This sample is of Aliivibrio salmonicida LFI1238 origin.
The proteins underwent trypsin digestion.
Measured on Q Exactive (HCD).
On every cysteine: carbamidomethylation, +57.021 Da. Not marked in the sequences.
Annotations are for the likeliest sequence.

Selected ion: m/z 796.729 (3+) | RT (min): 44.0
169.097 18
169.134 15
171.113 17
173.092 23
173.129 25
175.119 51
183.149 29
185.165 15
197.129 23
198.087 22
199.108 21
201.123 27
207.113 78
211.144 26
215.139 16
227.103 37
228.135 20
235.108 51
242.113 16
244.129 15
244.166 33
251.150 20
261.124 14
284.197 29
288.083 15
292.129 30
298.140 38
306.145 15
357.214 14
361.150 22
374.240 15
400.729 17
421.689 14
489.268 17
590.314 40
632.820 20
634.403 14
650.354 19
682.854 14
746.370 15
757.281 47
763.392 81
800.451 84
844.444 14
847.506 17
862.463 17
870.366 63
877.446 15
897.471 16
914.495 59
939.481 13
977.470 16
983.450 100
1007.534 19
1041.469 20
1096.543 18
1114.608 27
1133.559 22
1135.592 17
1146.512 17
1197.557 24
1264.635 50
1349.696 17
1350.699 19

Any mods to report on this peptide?
Yes. Present: oxidation on M5.

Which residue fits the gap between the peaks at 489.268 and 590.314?
Gap: 101.046 | Match: threonine (T) | Residue mass: 101.048

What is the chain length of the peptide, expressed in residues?
The peptide has 20 residues.

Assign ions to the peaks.
374.240 y3 +NLK; 489.268 y4 +D; 590.314 y5 +T; 800.451 y7 +PI; 400.729 y7^2+; 914.495 y8 +N; 1114.608 y10 +SI; 251.150 b2 +IH; 757.281 b6; 870.366 b7 +I; 983.450 b8 +L; 1146.512 b9 +Y; 357.214 y3-NH3; 897.471 y8-NH3

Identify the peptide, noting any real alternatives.
IHDEM(ox)DILYQSINPITDNLK
Reliability: 99%

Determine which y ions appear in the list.
y3, y4, y5, y7, y8 and y10.

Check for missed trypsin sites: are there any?
Zero.

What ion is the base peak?
Assignment for m/z 983.450: b8, i.e. the first 8 residues (IHDEMDIL), charge 1+.

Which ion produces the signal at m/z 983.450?
That's b8 at m/z 983.450, in other words the first 8 residues (IHDEMDIL), charge 1+.